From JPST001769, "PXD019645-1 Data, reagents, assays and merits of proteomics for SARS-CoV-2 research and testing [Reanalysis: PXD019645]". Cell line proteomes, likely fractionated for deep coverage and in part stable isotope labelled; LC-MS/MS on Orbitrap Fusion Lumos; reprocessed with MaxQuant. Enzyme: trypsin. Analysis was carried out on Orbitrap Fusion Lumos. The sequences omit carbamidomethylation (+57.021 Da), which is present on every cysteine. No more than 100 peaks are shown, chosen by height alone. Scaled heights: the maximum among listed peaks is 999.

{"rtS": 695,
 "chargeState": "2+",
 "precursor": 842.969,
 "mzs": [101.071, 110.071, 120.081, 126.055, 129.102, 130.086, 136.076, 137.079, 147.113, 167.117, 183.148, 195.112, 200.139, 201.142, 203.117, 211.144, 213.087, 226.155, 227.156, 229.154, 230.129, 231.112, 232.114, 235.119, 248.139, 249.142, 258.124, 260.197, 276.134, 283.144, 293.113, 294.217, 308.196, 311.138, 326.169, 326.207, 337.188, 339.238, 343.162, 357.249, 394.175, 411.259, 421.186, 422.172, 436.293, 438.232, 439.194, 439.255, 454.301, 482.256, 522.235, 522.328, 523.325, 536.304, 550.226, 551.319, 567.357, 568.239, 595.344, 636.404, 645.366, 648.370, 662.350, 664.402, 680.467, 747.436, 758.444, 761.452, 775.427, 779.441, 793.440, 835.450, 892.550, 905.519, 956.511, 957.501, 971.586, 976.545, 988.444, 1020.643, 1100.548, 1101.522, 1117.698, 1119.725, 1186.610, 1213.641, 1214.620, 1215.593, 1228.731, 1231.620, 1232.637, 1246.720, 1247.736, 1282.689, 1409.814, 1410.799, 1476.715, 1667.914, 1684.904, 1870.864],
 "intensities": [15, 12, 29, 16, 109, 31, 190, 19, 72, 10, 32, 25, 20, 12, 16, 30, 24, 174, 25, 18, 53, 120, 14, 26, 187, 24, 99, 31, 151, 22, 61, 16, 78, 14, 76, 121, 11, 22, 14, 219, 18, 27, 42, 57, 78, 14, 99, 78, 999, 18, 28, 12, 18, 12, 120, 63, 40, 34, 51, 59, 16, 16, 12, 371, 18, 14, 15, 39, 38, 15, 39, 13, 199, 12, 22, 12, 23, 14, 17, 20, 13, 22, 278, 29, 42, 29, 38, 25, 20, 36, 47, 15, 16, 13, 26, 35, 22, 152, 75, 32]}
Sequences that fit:
  QFYEPKPDLLPPLK, near certain, 99%
Modifications: none | Elemental formula: C82H125N17O21 | Monoisotopic mass: 1683.9236 Da | Matched intensity: 74% | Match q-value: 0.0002 | Residues whose order the peaks leave open: Q1-F2, P7-D8
Fragment matches: y4 at 454.301, internal-PKPDLL at 664.402, y10 at 1117.698, y3 at 357.249, y8 at 892.550, immonium Y at 136.076, a2 at 248.139, internal-PK at 226.155, b2 at 276.134, b4-H2O at 550.226, y1-H2O at 129.102, b3 at 439.194, b2-H2O at 258.124, internal-PDLL at 439.255, y4-H2O at 436.293, internal-LPP at 308.196, internal-PDL at 326.169, y1 at 147.113, internal-PKPDL at 551.319, internal-YE at 293.113, b3-NH3 at 422.172, b3-H2O at 421.186, b10-NH3 at 1214.620, b10 at 1231.620, b4 at 568.239, internal-LP-CO at 183.148, y2 at 260.197, y1-NH3 at 130.086, internal-LP at 211.144, immonium F at 120.081, y12 at 1409.814, internal-PK+i at 227.156, internal-PP at 195.112, internal-PD at 213.087, a2+i at 249.142, b9-NH3 at 1101.522, y3-H2O at 339.238, internal-FY-CO at 283.144, y9 at 1020.643, y11-H2O at 1228.731, immonium Y+i at 137.079, y6 at 680.467, b8-NH3 at 988.444, a1 at 101.071, internal-FY at 311.138, internal-PKPD at 438.232, b9-H2O at 1100.548, internal-PDLLP at 536.304, internal-PP-CO at 167.117